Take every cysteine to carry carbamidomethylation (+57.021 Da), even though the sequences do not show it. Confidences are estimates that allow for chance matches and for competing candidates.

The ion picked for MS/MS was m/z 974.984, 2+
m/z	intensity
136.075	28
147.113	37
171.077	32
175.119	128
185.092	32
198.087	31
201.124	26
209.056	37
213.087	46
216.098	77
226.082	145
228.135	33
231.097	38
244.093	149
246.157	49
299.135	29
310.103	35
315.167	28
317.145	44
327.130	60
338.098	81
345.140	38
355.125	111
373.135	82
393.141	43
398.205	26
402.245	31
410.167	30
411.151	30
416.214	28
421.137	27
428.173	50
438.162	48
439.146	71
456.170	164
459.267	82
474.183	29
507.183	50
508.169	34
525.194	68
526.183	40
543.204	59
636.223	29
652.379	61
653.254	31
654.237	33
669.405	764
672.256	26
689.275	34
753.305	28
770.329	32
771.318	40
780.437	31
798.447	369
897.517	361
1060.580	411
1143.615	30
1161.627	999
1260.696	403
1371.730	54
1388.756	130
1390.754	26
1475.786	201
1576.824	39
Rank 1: ENETSQVTYVEPLGGVAR
Probability: 99%
Calculated monoisotopic mass: 1947.9538 Da | Share of listed intensity explained: 84% | Backbone bonds with an ion: 14 of 17 | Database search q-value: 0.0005
Ion assignments: y11 1161.63, y7 669.41, y10 1060.58, y12 1260.70, y8 798.45, y9 897.52, y14 1475.79, b4-18 456.17, b2 244.09, b2-18 226.08, y13 1388.76, y1 175.12, b3-18 355.13, y5 459.27, b3 373.14, a2 216.10, y7-17 652.38, b5-18 543.20, y13-17 1371.73, y2 246.16, internal ET-18 213.09, internal TSQ 317.15, b7-17 771.32, y15 1576.82, a3 345.14, internal ET 231.10, b6 689.28, internal QV 228.14, b7-18 770.33, y8-18 780.44, y4 402.25, y11-18 1143.62, b4 474.18, internal TSQ-18 299.14, Y immonium 136.08, internal TSQV 416.21, internal SQV 315.17, internal VT 201.12

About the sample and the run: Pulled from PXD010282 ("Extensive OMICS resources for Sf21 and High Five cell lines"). Species in the dataset: Spodoptera frugiperda and Trichoplusia ni. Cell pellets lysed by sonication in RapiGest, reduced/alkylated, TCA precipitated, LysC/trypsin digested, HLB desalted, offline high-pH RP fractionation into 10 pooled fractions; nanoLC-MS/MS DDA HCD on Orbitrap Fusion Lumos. Recorded for this sample: strain: Sf21; material: cells; extract: tryptic peptides, high pH reversed-phase prefractionated; method: MaxQuant Andromeda peak list, HCD FTMS. The proteins underwent trypsin digestion. Multiply charged fragments may be listed at their singly charged m/z, since the data were charge-deconvoluted.